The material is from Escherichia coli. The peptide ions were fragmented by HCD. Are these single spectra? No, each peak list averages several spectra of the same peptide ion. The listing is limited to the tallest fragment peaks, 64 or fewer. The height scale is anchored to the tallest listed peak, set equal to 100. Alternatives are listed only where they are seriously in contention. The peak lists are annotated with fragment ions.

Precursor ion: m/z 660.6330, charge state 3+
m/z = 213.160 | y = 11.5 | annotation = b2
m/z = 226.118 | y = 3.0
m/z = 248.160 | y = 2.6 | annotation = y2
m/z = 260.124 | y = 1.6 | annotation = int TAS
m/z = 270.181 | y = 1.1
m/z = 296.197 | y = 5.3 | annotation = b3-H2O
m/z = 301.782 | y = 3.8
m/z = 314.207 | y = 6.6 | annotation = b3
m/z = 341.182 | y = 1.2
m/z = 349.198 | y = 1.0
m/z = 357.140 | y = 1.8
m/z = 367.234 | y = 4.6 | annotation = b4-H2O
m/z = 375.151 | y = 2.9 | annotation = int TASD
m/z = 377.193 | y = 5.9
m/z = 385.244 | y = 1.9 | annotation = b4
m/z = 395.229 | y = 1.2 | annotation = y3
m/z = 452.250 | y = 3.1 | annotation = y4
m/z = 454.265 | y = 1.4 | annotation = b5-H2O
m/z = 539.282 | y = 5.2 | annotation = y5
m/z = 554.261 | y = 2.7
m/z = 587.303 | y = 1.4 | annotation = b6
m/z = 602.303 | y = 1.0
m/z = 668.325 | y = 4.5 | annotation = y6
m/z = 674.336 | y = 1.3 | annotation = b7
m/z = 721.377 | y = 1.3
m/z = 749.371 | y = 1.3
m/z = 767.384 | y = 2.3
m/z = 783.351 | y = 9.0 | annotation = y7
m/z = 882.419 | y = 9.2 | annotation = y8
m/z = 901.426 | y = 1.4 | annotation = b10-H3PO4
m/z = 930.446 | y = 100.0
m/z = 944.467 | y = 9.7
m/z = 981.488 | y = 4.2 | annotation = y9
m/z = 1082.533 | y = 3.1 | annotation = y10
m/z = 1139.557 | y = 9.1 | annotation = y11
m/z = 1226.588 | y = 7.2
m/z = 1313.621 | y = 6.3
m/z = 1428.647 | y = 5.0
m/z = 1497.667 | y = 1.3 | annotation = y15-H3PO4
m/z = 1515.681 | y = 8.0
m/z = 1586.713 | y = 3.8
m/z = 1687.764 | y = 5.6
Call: VITASDSS[Phospho]GTVVDESGFTK
Confidence: 0.35
Next best: VITAS[Phospho]DSSGTVVDESGFTK 0.25; VITASDS[Phospho]SGTVVDESGFTK 0.25; VIT[Phospho]ASDSSGTVVDESGFTK 0.10
Too few site-determining ions to place the modification firmly.
Source protein: NADP-specific glutamate dehydrogenase (gdhA, P00370)
Residues: 258-276
Taxon: Escherichia coli